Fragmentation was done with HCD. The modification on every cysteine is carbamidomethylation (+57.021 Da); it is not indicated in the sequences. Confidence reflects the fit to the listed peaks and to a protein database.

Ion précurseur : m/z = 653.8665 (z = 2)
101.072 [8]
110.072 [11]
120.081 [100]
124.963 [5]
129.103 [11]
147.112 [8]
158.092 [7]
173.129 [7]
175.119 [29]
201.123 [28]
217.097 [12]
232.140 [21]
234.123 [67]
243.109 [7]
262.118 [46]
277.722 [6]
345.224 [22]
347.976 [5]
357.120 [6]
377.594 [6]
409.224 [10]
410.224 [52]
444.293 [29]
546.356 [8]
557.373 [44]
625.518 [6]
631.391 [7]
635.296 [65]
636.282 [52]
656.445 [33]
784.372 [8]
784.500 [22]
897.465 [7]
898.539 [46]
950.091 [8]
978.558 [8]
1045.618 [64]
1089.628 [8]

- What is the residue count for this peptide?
  Number of residues: 11.

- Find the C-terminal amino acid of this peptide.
  Arginine, i.e. R.

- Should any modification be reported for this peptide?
  Nope.

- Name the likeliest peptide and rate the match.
  * NFFNQVLVLGR, confident

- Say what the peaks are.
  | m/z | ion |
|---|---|
| 101.072 | imm(Q) |
| 120.081 | imm(F) |
| 158.092 | y1-17 |
| 175.119 | y1 |
| 232.140 | y2 |
| 234.123 | a2 |
| 243.109 | int(NQ) |
| 262.118 | b2 |
| 345.224 | y3 |
| 444.293 | y4 |
| 557.373 | y5 |
| 656.445 | y6 |
| 784.500 | y7 |
| 898.539 | y8 |
| 1045.618 | y9 |

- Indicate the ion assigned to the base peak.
  The ion at m/z 120.081 is imm(F), corresponding to the immonium ion of phenylalanine.

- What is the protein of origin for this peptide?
  Sister chromatid cohesion protein PDS5 homolog A (PDS5A, Q29RF7), residues 245 to 255.

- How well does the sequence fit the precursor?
  m/z (calc) = 653.8670; error = -0.7 ppm.